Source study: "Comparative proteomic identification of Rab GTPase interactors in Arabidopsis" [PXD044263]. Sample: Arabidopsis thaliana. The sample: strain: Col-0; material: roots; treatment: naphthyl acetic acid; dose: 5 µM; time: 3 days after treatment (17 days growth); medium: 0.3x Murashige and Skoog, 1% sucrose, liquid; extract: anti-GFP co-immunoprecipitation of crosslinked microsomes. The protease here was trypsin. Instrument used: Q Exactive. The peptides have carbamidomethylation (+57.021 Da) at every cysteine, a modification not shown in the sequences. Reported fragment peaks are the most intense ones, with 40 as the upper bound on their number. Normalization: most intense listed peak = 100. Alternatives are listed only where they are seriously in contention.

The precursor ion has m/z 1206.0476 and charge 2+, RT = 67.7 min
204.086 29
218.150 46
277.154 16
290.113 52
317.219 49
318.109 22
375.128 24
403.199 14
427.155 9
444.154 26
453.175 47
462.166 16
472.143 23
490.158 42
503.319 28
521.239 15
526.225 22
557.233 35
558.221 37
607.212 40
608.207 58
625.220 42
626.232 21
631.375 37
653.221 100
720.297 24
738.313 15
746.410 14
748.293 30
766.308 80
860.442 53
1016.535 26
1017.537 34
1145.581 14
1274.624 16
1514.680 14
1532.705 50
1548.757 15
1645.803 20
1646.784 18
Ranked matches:
* N(-nh3)GYGDYLIEEEEGVNDQSVVAK (0.70)
Neutral mass: 2410.081 Da
Ions assigned:
204.086 29 none
218.150 46 y2+
277.154 16 internal YL
290.113 52 a3+
317.219 49 y3+
318.109 22 b3+
375.128 24 b4+
403.199 14 none
427.155 9 none
444.154 26 none
453.175 47 none
462.166 16 a5+
472.143 23 b5-H2O+
490.158 42 b5+
503.319 28 y5+
521.239 15 none
526.225 22 none
557.233 35 none
558.221 37 none
607.212 40 none
608.207 58 none
625.220 42 none
626.232 21 none
631.375 37 y6+
653.221 100 b6+
720.297 24 none
738.313 15 a7+
746.410 14 y7+
748.293 30 b7-H2O+
766.308 80 b7+
860.442 53 y8+
1016.535 26 y10+
1017.537 34 y10+ isotope
1145.581 14 y11+
1274.624 16 y12+
1514.680 14 y14-H2O+
1532.705 50 y14+
1548.757 15 none
1645.803 20 y15+
1646.784 18 none